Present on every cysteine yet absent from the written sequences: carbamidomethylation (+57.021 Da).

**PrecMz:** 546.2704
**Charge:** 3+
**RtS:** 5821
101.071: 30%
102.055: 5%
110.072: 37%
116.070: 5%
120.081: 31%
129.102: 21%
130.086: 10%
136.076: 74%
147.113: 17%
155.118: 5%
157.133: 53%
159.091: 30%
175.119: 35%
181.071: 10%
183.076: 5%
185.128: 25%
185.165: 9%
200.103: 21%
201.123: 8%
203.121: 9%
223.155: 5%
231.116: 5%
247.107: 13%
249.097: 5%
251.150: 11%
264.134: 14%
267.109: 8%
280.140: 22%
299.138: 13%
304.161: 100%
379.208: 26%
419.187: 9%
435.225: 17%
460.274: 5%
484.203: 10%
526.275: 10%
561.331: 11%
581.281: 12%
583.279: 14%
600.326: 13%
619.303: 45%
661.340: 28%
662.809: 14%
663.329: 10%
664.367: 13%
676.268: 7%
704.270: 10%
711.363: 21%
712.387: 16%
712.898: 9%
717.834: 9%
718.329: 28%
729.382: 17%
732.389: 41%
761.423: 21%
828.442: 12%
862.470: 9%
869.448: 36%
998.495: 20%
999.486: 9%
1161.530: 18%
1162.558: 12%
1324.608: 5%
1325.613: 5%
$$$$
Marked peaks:
ion	m/z
immonium Q	101.071
immonium E	102.055
immonium H	110.072
immonium Y	136.076
a2	157.133
y1	175.119
b2	185.128
int. AQ	200.103
int. LS	201.123
int. HL-CO	223.155
int. EH-H2O	249.097
int. HL	251.150
int. EH	267.109
y2	304.161
y3	419.187
y7++	435.225
y9++	581.281
y5	619.303
y10++	662.809
y11-H2O++	717.834
y11-NH3++	718.329
y6	732.389
y7	869.448
y8	998.495
y10	1324.608
y10 isotope	1325.613
Match: LAQYYEHLSIDER
Probability: 99%
Modifications: none
Precursor error: +0.1 ppm
Intensity explained: 56%
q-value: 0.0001
Measured neutral mass: 1635.789 Da
Order not shown by the fragments: L1-A2, S9-I10

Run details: Enzymatic digestion was performed using trypsin. What were the spectra measured on? Q Exactive.